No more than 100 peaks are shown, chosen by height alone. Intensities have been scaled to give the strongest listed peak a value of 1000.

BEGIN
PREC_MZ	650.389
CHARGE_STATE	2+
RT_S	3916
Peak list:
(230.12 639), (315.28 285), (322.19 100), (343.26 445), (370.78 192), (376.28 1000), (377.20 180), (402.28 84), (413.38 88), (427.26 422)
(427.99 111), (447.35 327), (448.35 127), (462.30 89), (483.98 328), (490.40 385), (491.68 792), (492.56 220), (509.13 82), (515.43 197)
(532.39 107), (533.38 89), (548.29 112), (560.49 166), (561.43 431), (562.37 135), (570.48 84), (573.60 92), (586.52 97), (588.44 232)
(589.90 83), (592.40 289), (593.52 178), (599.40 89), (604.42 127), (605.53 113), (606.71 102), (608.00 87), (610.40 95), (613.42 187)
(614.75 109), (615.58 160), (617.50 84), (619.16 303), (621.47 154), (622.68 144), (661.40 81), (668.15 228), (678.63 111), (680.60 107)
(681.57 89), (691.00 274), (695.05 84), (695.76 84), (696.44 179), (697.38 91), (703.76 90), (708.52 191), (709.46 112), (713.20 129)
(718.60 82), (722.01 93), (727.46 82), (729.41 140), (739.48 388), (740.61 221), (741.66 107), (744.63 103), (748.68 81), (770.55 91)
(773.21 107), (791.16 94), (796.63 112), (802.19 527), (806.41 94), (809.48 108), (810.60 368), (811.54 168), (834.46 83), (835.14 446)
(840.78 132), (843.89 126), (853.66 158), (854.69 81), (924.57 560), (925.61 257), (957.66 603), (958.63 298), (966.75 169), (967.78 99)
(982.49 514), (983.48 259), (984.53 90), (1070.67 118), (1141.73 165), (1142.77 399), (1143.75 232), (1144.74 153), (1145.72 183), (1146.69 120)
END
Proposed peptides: {"[+229.1629]-IFAFTDK[+229.1629]": 0.99}
Bonds covered: 6 of 6
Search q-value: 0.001
Protein: Uncharacterized protein (PECAL_3P25280, A0A8J2SSZ1)
Measured neutral mass: 1298.763 Da
Order not fixed by the main ion series: none
Interpreted peaks: 376.28 y1 | 957.66 y6 | 924.57 b6 | 343.26 b1 | 561.43 b3 | 739.48 y4 | 490.40 b2 | 810.60 y5 | 958.63 y6 isotope | 592.40 y3 | 315.28 a1 | 925.61 b6 isotope | 740.61 y4 isotope | 708.52 b4 | 377.20 y1 isotope | 811.54 y5 isotope | 562.37 b3 isotope | 709.46 b4 isotope | 809.48 b5 | 462.30 a2

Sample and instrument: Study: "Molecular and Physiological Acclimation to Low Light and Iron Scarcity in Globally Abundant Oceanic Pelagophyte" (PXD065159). Material from Pelagomonas calceolata was analysed. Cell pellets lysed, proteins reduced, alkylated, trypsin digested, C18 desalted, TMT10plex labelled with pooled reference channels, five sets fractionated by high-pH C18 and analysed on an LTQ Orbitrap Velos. Conditions of this sample: strain: CCMP1756; material: cells; medium: Aquil synthetic seawater; mixed conditions: iron replete, deplete and resupply at high and low light, day and night, plus pooled reference; fraction: 10. The proteins underwent trypsin digestion. Spectra from LTQ Orbitrap Velos, fragmentation method CID. Fragment m/z values are accurate only to about 0.5.